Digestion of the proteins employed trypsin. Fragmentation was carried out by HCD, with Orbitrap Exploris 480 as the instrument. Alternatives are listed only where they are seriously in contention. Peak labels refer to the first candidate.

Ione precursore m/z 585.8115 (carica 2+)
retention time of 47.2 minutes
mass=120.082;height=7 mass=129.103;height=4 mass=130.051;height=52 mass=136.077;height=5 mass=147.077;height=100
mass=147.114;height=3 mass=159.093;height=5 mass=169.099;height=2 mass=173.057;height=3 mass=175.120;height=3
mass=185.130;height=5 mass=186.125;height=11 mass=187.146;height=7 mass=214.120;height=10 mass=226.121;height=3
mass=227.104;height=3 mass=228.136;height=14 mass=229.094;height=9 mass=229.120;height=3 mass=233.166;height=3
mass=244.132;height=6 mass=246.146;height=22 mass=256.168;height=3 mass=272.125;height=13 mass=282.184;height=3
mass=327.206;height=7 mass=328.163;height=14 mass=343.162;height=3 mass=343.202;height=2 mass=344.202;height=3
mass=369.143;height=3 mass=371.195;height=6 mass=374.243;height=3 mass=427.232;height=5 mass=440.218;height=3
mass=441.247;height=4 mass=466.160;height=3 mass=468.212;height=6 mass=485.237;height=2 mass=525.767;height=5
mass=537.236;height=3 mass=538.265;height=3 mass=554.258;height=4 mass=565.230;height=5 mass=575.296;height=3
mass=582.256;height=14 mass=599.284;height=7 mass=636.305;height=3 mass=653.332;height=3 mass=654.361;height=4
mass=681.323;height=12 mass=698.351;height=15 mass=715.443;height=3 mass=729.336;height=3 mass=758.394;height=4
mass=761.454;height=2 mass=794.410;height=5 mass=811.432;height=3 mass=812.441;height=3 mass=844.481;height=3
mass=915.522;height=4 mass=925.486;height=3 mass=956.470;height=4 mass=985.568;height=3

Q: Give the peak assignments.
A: 147.077 (y1 +Q), 246.146 (y2 +V), 173.057 (b2 +N[+0.9840]G), 272.125 (b3 +V), 371.195 (b4 +V), 485.237 (b5 +N), 599.284 (b6 +N), 698.351 (b7 +V), 811.432 (b8 +L), 925.486 (b9 +N), 130.051 (y1-NH3), 228.136 (y2-H2O), 229.120 (y2-NH3), 343.162 (y3-NH3), 468.212 (b5-NH3), 582.256 (b6-NH3), 681.323 (b7-NH3), 794.410 (b8-NH3), 244.132 (a3), 343.202 (a4), 186.125 (int(VN-CO)), 214.120 (int(VN)), 229.094 (int(NN)), 256.168 (int(GVV)), 327.206 (int(NVL)), 328.163 (int(VNN)), 427.232 (int(VVNN)), 441.247 (int(NNVL))

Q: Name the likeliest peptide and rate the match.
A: N[+0.9840]GVVNNVLNVQ
Probability: 90%

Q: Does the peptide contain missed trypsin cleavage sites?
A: No.